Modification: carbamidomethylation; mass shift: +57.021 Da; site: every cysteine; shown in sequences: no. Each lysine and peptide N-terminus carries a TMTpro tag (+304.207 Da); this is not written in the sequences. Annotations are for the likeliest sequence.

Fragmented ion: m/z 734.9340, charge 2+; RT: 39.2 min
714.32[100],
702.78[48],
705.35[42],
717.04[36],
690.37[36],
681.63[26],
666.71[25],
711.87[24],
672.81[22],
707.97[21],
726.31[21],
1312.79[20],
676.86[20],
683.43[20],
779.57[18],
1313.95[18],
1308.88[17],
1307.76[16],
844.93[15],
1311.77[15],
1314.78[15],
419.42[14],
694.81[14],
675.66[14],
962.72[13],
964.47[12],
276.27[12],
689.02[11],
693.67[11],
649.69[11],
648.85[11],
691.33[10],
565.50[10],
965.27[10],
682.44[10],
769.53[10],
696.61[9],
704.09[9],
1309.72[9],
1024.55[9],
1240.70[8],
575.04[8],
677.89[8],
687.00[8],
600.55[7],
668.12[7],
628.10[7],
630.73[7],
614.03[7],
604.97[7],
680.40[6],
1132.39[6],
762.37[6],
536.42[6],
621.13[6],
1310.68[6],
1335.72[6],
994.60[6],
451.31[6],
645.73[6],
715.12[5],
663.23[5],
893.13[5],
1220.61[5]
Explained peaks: 451.31 y1 | 565.50 y2 | 666.71 y3 | 779.57 y4 | 419.42 b1 | 690.37 b4 | 726.31 parent-H2O++ | 691.33 b4 M+1
Interpretation: NVGDITNK
Certainty: probable, 90%
Monoisotopic mass: 1467.8542 Da | Precursor mass error: -0.5 ppm | Explained intensity: 15% | Cleavages seen: 5 of 7 | Observed mass: 1467.853 Da | Order not fixed by the main ion series: V2-D4

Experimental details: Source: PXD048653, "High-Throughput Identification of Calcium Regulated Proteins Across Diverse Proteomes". Species of origin: Homo sapiens. HEK293T lysate mixed with EGTA, CaCl2, MgCl2 or both, heated 42-62 °C, soluble fraction collected; reduced, alkylated, SP3 cleanup, LysC/trypsin digestion, TMTpro labelling, fractionation; Orbitrap Eclipse LC-MS/MS. The sample: strain: HEK293T; material: cell lysate, soluble fraction after heating; treatment: thermal gradient 42-62 °C (PISA); fraction: 3. Proteins were subjected to digestion with trypsin. Data were collected with CID fragmentation on Orbitrap Eclipse. MS2 resolution: low (0.5 m/z tolerance).